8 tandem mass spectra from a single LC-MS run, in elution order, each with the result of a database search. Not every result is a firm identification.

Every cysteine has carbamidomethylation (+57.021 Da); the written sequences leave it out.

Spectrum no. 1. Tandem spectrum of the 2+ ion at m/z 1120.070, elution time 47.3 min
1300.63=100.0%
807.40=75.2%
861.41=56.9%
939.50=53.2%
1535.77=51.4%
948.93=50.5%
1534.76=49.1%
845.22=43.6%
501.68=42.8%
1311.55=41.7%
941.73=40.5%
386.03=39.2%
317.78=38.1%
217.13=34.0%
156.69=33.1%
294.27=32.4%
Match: MLSSPKYSLYEVHVSGERR with an M+1 precursor
P(correct): 60%
Could also be: none in contention
Peak labels:
  807.40 b7
  939.50 y8
  1535.77 b13
  217.13 a2

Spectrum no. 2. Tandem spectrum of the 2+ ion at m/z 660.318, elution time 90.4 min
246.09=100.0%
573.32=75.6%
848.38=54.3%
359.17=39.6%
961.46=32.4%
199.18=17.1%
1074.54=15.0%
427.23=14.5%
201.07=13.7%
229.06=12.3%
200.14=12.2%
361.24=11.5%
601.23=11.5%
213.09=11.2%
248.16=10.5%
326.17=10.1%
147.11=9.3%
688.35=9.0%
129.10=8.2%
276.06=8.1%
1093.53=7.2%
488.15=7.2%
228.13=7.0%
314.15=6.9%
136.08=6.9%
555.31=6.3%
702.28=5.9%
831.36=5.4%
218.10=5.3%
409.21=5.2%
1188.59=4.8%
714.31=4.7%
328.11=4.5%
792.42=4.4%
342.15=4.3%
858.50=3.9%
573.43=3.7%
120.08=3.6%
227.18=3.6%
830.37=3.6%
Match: MNLICDPDLTK
P(correct): 99%
Could also be: none in contention
Modifications: only the fixed ones
Share of listed intensity explained: 84%
Stretches of unproven order: P7-D8
Peak labels:
  246.09 b2
  573.32 y5
  848.38 y7
  359.17 b3
  961.46 y8
  199.18 int. LI-CO
  1074.54 y9
  229.06 b2-NH3
  200.14 int. NL-CO
  361.24 y3
  213.09 int. DP
  248.16 y2
  326.17 int. PDL
  147.11 y1
  688.35 y6
  129.10 y1-H2O
  276.06 int. CD
  488.15 int. CDPD
  228.13 int. NL
  555.31 y5-H2O
  831.36 y7-NH3
  218.10 a2
  1188.59 y10
  328.11 int. DPD
  342.15 b3-NH3
  227.18 int. LI
  830.37 y7-H2O

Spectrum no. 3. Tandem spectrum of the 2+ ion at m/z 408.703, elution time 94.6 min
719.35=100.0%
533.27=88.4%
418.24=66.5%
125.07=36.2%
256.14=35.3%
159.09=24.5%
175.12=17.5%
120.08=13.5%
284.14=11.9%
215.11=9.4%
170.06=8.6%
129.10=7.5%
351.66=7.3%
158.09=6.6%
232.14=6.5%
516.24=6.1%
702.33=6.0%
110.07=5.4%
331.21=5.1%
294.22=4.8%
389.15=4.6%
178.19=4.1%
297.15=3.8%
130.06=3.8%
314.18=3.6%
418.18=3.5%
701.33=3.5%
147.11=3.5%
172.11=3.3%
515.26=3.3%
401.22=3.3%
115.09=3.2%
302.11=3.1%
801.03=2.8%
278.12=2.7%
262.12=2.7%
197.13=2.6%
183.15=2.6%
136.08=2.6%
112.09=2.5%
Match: PWDSVGR
P(correct): 99%
Could also be: none in contention
Modifications: none
Share of listed intensity explained: 77%
Stretches of unproven order: none
Peak labels:
  719.35 y6
  533.27 y5
  418.24 y4
  256.14 a2
  159.09 immonium W
  175.12 y1
  284.14 b2
  215.11 y2-NH3
  351.66 y6-NH3²⁺
  158.09 y1-NH3
  232.14 y2
  516.24 y5-NH3
  331.21 y3
  389.15 int. WDS
  314.18 y3-NH3
  701.33 y6-H2O
  515.26 y5-H2O
  401.22 y4-NH3
  302.11 int. WD
  112.09 immonium R-NH3

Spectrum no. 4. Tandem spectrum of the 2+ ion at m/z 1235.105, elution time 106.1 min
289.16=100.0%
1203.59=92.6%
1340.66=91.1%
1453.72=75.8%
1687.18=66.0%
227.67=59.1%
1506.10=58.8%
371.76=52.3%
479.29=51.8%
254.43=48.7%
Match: GTAEGAVDAMLLHGQDVITVSN[+0.9840]GGR
P(correct): 60%
Could also be: none in contention
Peak labels:
  289.16 y3
  1203.59 y12
  1340.66 y13
  1453.72 y14

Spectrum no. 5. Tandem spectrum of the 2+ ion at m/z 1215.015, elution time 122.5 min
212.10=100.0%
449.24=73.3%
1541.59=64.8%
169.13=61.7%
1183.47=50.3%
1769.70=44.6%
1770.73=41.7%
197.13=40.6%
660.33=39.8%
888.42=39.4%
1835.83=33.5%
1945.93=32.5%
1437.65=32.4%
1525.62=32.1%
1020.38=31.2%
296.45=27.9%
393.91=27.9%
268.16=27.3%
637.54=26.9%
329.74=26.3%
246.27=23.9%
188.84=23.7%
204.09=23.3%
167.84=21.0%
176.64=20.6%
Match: DLTCMDFHYETQPMPNPVAY
P(correct): 90%
Could also be: none in contention
Modifications: only the fixed ones
Share of listed intensity explained: 38%
Stretches of unproven order: D1-H8, E10-Q12, P13-M14, P15-N16, P17-Y20
Peak labels:
  449.24 y4
  1541.59 b12
  1183.47 b9
  1769.70 b14
  660.33 y6
  888.42 y8
  1020.38 b8
  268.16 int. PVA

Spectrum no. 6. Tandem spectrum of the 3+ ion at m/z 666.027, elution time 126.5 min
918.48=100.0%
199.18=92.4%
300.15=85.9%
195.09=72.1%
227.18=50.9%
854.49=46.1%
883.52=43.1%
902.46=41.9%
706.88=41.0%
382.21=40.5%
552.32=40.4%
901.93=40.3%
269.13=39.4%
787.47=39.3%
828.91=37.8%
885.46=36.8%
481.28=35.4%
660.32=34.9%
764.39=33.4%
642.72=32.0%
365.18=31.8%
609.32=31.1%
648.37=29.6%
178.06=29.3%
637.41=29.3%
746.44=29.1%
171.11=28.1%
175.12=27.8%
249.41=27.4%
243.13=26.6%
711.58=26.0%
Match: LLIEN[+0.9840]GVNMQHFLTIPR
P(correct): 90%
Could also be: none in contention
Modifications: deamidation on N5
Share of listed intensity explained: 28%
Stretches of unproven order: G6-Q10, H11-P16
Peak labels:
  199.18 a2
  227.18 b2
  883.52 y7
  706.88 y12²⁺
  828.91 y14²⁺
  885.46 y15²⁺
  764.39 y13²⁺
  175.12 y1

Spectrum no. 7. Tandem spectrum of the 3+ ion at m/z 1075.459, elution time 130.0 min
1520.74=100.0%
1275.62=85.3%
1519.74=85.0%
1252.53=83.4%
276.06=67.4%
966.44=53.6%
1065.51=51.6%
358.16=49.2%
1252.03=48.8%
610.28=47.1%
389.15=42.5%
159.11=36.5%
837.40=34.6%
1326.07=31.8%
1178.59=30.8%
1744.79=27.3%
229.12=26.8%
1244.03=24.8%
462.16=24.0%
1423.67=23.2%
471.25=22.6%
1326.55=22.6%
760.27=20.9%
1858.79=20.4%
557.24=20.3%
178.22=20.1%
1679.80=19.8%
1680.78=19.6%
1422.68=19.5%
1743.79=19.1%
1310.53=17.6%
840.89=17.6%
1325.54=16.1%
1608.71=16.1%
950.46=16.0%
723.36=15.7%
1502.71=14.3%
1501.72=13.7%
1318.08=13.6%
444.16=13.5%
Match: SVCDLFPSYCHN[+0.9840]GGQCYLVENIGAFCR
P(correct): 90%
Could also be: none in contention
Modifications: deamidation on N12
Share of listed intensity explained: 46%
Stretches of unproven order: S1-D4, L5-F6, P7-H11, G13-Q15, C16-Y17, G23-R27
Peak labels:
  1252.53 y21²⁺ 13C
  966.44 y8
  1065.51 y9
  1252.03 y21²⁺
  610.28 y5
  389.15 int. CDL
  159.11 a2
  837.40 y7
  1178.59 y10
  1744.79 y15 13C
  462.16 b4
  760.27 int. PSYCHN[+0.9840]
  1858.79 y16
  557.24 b5-H2O
  1743.79 y15
  723.36 y6
  1502.71 y12 13C
  1501.72 y12
  444.16 b4-H2O

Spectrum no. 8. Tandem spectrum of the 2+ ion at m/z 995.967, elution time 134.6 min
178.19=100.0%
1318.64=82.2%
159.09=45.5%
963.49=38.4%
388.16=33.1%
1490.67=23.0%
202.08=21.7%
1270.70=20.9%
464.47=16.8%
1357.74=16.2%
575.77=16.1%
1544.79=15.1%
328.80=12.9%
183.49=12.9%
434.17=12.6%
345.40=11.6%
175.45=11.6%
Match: SNWLGDPEEPLTGFSWR
P(correct): 90%
Could also be: none in contention
Modifications: none
Share of listed intensity explained: 50%
Stretches of unproven order: S1-N2, G5-D6, P7-E9, P10-R17
Peak labels:
  1318.64 y11
  159.09 immonium W
  963.49 y8
  388.16 b3
  1490.67 y13
  202.08 b2

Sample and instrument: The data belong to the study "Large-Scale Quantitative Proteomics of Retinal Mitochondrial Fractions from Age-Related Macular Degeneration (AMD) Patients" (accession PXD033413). Organism of origin: Homo sapiens. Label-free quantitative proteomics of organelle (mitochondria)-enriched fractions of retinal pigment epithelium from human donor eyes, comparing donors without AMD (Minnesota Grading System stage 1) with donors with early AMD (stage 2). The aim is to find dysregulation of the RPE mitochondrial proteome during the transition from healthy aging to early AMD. The sample: material: retinal pigment epithelium, organelle-enriched fraction; clinical group: early AMD (Minnesota Grading System stage 2). The proteins underwent trypsin digestion. Recorded on Orbitrap Fusion Lumos.